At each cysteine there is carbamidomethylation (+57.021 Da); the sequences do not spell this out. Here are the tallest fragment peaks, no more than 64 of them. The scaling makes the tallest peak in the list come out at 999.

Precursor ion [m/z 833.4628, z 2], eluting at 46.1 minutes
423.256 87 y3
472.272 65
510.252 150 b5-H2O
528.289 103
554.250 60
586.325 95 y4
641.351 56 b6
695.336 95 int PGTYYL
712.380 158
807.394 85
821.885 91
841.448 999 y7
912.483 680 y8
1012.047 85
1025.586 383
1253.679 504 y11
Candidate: EGIIDLLAPGTYYLK 0.90
Mods: none
Elemental formula: C79H124N16O23
Calculated mass: 1664.9025 Da
Precursor mass error: +5.1 ppm
Cleavages seen: 6 of 14

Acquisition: Origin (species): Arabidopsis thaliana. Digestion enzyme: trypsin. Instrument used: Q Exactive.